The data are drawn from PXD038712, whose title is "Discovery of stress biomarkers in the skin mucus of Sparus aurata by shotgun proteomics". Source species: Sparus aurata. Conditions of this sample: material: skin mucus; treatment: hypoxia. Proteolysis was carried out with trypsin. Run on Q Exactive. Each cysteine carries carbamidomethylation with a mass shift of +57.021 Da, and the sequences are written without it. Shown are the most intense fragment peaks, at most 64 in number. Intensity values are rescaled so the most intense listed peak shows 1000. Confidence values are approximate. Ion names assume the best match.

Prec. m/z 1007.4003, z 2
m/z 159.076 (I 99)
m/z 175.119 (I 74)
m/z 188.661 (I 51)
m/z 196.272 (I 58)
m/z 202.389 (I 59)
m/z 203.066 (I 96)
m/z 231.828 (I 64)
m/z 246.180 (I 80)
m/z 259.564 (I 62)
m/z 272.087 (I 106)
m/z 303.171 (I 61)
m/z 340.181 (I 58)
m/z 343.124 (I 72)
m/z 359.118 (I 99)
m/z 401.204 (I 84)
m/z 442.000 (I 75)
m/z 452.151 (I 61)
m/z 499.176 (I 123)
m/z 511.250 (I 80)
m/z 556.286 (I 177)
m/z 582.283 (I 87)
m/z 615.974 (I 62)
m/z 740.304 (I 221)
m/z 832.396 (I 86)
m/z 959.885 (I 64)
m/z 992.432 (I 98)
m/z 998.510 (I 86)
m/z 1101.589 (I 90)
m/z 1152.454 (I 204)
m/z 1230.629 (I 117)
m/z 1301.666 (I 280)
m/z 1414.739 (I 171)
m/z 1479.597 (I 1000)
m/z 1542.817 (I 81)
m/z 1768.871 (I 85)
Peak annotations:
159.076	internal SA
175.119	y_1
203.066	b_2
272.087	b_3-H2O
359.118	b_4-H2O
556.286	y_4
740.304	y_11++
832.396	y_6
992.432	y_7
1152.454	y_8
1479.597	y_11
Candidates, best first:
1. SDSSSAPTECCFEFFSR, 0.90
Chemical formula: C84H120N22O32S2
Calculated mass: 2012.7880 Da
Mass error: -1.0 ppm
Intensity explained: 52%
Backbone bonds with an ion: 7 of 16
Taxon: Sparus aurata
Neutral mass: 2012.786 Da
Cleavage: one end was not made by the enzyme